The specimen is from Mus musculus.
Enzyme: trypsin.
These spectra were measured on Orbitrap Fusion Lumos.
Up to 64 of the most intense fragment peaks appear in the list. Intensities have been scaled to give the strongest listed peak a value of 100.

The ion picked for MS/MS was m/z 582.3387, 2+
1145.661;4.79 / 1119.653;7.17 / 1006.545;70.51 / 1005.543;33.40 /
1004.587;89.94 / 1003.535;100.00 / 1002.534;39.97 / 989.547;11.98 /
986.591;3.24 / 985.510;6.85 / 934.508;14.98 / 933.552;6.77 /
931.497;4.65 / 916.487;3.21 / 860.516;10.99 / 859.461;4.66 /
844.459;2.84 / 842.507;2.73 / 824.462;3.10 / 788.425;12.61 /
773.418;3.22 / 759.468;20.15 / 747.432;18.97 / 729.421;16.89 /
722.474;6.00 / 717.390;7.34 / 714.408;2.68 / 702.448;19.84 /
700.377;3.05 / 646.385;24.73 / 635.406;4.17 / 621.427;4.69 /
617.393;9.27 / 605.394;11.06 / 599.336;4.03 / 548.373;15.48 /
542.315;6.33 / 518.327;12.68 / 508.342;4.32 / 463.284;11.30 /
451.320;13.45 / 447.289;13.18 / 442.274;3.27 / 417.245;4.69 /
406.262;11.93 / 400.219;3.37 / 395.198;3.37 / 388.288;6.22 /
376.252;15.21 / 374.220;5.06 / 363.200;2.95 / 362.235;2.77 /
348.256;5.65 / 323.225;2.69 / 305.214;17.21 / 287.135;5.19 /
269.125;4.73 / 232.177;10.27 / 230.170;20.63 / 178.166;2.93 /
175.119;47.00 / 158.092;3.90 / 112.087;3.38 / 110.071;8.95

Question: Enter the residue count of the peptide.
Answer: Its length is 8 residues.

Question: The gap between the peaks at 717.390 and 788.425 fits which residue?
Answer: The gap is 71.035, which matches alanine (A), residue mass 71.037.

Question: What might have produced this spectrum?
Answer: [+304.2071]-AAAQTLER
Confidence: almost certain

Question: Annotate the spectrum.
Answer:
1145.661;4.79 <unknown> / 1119.653;7.17 <unknown> / 1006.545;70.51 <unknown> / 1005.543;33.40 <unknown> /
1004.587;89.94 <unknown> / 1003.535;100.00 <unknown> / 1002.534;39.97 <unknown> / 989.547;11.98 <unknown> /
986.591;3.24 <unknown> / 985.510;6.85 <unknown> / 934.508;14.98 <unknown> / 933.552;6.77 <unknown> /
931.497;4.65 <unknown> / 916.487;3.21 <unknown> / 860.516;10.99 <b6> / 859.461;4.66 <unknown> /
844.459;2.84 <unknown> / 842.507;2.73 <b6-H2O> / 824.462;3.10 <unknown> / 788.425;12.61 <y7> /
773.418;3.22 <unknown> / 759.468;20.15 <unknown> / 747.432;18.97 <b5> / 729.421;16.89 <b5-H2O> /
722.474;6.00 <unknown> / 717.390;7.34 <y6> / 714.408;2.68 <unknown> / 702.448;19.84 <unknown> /
700.377;3.05 <unknown> / 646.385;24.73 <b4> / 635.406;4.17 <unknown> / 621.427;4.69 <unknown> /
617.393;9.27 <unknown> / 605.394;11.06 <unknown> / 599.336;4.03 <unknown> / 548.373;15.48 <unknown> /
542.315;6.33 <unknown> / 518.327;12.68 <b3> / 508.342;4.32 <unknown> / 463.284;11.30 <unknown> /
451.320;13.45 <unknown> / 447.289;13.18 <b2> / 442.274;3.27 <unknown> / 417.245;4.69 <y3> /
406.262;11.93 <unknown> / 400.219;3.37 <y3-NH3> / 395.198;3.37 <unknown> / 388.288;6.22 <unknown> /
376.252;15.21 <b1> / 374.220;5.06 <unknown> / 363.200;2.95 <unknown> / 362.235;2.77 <unknown> /
348.256;5.65 <a1> / 323.225;2.69 <unknown> / 305.214;17.21 <tag ion> / 287.135;5.19 <y2-NH3> /
269.125;4.73 <unknown> / 232.177;10.27 <unknown> / 230.170;20.63 <unknown> / 178.166;2.93 <unknown> /
175.119;47.00 <y1> / 158.092;3.90 <y1-NH3> / 112.087;3.38 <Imm-R-NH3> / 110.071;8.95 <unknown>

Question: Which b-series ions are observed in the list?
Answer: b1, b2, b3, b4, b5 and b6.

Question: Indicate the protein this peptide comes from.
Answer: Purine nucleoside phosphorylase (Pnp, P23492), residues 266 to 273.